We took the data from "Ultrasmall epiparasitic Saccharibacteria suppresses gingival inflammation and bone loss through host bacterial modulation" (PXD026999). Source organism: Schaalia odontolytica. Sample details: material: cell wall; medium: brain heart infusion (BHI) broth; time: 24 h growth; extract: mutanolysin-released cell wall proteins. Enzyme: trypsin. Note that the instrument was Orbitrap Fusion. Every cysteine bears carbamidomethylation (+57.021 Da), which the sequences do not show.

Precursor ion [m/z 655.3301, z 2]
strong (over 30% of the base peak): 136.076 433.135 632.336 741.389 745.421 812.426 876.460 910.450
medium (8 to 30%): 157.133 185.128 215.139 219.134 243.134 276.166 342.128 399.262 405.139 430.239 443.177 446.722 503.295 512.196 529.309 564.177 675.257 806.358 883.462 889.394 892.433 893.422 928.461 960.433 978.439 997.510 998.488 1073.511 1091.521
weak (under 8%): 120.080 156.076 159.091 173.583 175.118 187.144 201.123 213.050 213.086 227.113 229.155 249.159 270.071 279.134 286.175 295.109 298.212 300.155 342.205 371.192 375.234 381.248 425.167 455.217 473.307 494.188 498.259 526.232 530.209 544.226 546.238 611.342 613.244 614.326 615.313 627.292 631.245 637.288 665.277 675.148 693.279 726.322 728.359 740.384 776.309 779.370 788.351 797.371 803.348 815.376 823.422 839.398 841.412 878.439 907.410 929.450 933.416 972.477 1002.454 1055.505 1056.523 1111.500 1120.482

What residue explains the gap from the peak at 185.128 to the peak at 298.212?
The gap comes to 113.084. The residue that fits is leucine or isoleucine (L/I), residue mass 113.084.

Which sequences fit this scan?
#1 LAITPDETSYLS - almost certain

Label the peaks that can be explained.
136.076 = imm. Y | 157.133 = a2 | 185.128 = b2 | 201.123 = y2-H2O | 219.134 = y2 | 286.175 = int AIT | 298.212 = b3 | 342.128 = int PDE | 381.248 = b4-H2O | 399.262 = b4 | 443.177 = int TPDE | 530.209 = int PDETS | 611.342 = b6 | 740.384 = b7 | 823.422 = b8-H2O | 910.450 = b9-H2O | 928.461 = b9 | 1073.511 = b10-H2O | 1091.521 = b10